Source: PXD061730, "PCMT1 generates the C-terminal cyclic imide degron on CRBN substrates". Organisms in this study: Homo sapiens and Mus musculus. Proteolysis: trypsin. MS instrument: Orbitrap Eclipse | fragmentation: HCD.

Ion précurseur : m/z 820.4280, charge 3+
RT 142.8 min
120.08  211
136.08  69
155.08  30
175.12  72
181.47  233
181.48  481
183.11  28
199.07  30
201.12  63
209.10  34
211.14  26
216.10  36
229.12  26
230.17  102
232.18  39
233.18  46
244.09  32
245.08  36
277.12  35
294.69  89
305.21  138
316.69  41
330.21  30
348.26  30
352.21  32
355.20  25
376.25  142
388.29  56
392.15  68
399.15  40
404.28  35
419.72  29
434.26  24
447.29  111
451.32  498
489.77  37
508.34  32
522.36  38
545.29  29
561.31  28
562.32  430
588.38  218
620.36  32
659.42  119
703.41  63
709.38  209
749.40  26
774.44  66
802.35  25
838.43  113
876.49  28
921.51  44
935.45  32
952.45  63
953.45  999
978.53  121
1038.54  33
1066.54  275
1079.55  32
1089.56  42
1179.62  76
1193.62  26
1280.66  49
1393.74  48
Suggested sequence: (+304.21)-AADFEDLLSSQGFN(+0.98)AHK(+304.21)
P(correct): 99%
Also possible: none close
Formula: C97[13C]14H169N23[15N]4O35
Monoisotopic mass: 2458.2625 Da
Share of listed intensity explained: 72%
Bond coverage: 15 of 16
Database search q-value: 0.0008
From protein: Auxilin (Dnajc6, Q80TZ3)
Protein's organism: Mus musculus
Measured neutral mass: 2458.262 Da
Residues the ladder does not order: S10-Q11
Labelled peaks: 120.08 = imm. F, 183.11 = internal LS-H2O, 201.12 = internal LS, 209.10 = internal AH, 216.10 = internal SQ, 229.12 = internal DL, 245.08 = internal ED, 277.12 = internal FE, 294.69 = y(2) 2+, 305.21 = tag ion, 330.21 = y(3) 2+, 348.26 = a(1), 376.25 = b(1), 392.15 = internal DFE, 447.29 = b(2), 451.32 = y(1), 489.77 = y(6) 2+, 545.29 = y(7)-NH3 2+, 562.32 = b(3), 588.38 = y(2), 659.42 = y(3), 709.38 = b(4), 774.44 = y(4), 838.43 = b(5), 921.51 = y(5), 935.45 = b(6)-H2O, 953.45 = b(6), 978.53 = y(6), 1038.54 = a(7), 1066.54 = b(7), 1089.56 = y(7)-NH3, 1179.62 = b(8), 1193.62 = y(8), 1280.66 = y(9), 1393.74 = y(10)